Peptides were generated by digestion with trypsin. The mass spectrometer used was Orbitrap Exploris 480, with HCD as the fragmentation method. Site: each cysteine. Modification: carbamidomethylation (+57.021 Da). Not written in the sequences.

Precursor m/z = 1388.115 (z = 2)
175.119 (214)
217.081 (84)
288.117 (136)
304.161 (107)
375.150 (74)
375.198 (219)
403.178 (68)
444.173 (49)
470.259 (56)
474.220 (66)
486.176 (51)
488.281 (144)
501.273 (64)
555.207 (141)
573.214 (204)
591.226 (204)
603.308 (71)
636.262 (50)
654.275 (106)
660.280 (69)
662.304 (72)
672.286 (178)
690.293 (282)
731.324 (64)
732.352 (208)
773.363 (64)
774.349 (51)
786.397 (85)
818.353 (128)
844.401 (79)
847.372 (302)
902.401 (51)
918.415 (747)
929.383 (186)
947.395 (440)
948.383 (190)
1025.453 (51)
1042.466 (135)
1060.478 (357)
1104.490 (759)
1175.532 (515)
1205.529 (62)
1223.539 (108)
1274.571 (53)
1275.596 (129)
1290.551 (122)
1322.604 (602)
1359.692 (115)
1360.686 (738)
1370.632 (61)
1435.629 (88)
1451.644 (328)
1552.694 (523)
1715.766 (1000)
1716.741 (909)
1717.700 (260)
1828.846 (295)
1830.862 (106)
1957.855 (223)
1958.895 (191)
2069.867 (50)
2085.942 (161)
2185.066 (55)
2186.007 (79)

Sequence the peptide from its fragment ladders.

The neutral mass calculated from the precursor m/z 1388.115 and charge 2+ is 2774.215 Da.

The y series is read from the C-terminus and starts from water plus a proton (19.018):
y1 175.119: +156.101 = R
y2 304.161: +129.042 = E
y3 375.198: +71.037 = A
y4 488.281: +113.083 = L/I
y5 603.308: +115.027 = D
y6 732.352: +129.044 = E
y7 847.372: +115.020 = D
y8 918.415: +71.043 = A
y9 1104.490: +186.075 = W
y10 1175.532: +71.042 = A
y11 1322.604: +147.072 = F
y12 1451.644: +129.040 = E
y13 1552.694: +101.050 = T
y14 1715.766: +163.072 = Y
y15 1828.846: +113.080 = L/I
y17 2085.942: +257.096 = a gap that may be C(+57.02) + P, or E + Q (this step gives no order)
Beyond the last y ion, up to the whole peptide (MH+): 689.28 = a stretch of undetermined residues

b series, reading in from the N-terminus, initial value a proton (1.007):
b2 217.081: +216.074 = a gap that may be D + T, or E + S (this step gives no order)
b3 288.117: +71.036 = A
b4 375.150: +87.033 = S
b6 591.226: +216.076 = a gap that may be D + T, or E + S (this step gives no order)
b7 690.293: +99.067 = V
b8 818.353: +128.060 = Q
b9 947.395: +129.042 = E
b10 1060.478: +113.083 = L/I
b11 1223.539: +163.061 = Y

Result: {216.074}AS{216.076}VQELYTEFAWADEDLAER, incomplete where a mass is shown. Mass does not tell L from I, so L stands for either.

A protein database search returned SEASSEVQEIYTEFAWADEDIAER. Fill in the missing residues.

- SE: calculated 216.075, observed 216.074
- SE: calculated 216.075, observed 216.076
Total: 2774.220 Da calculated, 2774.215 Da from the precursor.

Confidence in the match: 99%
Assignments:
- y1, 175.119
- b2, 217.081
- b3, 288.117
- y2, 304.161
- b4, 375.150
- y3, 375.198
- int SSEV, 403.178
- b5-H2O, 444.173
- int VQEI, 470.259
- y4, 488.281
- b6-H2O, 573.214
- b6, 591.226
- y5, 603.308
- b7-H2O, 672.286
- b7, 690.293
- y6, 732.352
- b8, 818.353
- y7, 847.372
- y8, 918.415
- b9-H2O, 929.383
- b9, 947.395
- b10-H2O, 1042.466
- b10, 1060.478
- y9, 1104.490
- y10, 1175.532
- b11-H2O, 1205.529
- b11, 1223.539
- y11, 1322.604
- b13-H2O, 1435.629
- y12, 1451.644
- y13, 1552.694
- y14, 1715.766
- y15, 1828.846
- y17, 2085.942